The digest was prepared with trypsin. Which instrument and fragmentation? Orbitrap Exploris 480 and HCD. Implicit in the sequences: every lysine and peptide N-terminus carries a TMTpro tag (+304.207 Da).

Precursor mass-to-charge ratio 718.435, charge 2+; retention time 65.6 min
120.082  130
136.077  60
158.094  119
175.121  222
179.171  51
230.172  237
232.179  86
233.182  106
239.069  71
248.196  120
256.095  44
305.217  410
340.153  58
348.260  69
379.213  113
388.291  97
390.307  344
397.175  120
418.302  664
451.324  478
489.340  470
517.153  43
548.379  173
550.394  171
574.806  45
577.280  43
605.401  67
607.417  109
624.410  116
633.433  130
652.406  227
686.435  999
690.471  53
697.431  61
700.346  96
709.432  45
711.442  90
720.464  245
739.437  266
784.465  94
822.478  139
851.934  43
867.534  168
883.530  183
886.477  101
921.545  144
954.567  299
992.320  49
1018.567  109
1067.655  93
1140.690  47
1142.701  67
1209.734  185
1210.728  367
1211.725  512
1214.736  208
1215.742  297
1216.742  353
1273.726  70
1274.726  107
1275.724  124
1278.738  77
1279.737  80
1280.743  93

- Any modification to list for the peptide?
  Yes, as follows: oxidation on M5.

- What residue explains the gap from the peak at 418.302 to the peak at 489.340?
  The gap equals 71.038 and corresponds to alanine (A), which has a residue mass of 71.037.

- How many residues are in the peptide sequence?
  7 residues long.

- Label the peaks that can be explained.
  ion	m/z
y(1)	451.324
y(2)	550.394
y(3)	697.431
y(4)	784.465
y(6)	1018.567
b(1)	418.302
b(2)	489.340
b(3)	652.406
b(4)	739.437
b(5)	886.477
y(3)-CH4SO	633.433
y(4)-CH4SO	720.464
y(5)-CH4SO	883.530
y(6)-CH4SO	954.567
b(5)-CH4SO	822.478
b(6)-CH4SO	921.545
a(1)	390.307
a(3)	624.410
a(4)	711.442
precursor-CH4SO++	686.435
precursor-H2O++	709.432
Y immonium	136.077
intact tag	305.217

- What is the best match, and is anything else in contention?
  * IAYSM[+15.9949]VK, probability 99%

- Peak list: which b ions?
  b1, b2, b3, b4 and b5.

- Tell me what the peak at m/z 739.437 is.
  mz=739.437; ion=b(4); description=the first 4 residues (IAYS), charge 1+

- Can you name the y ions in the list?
  y1, y2, y3, y4 and y6.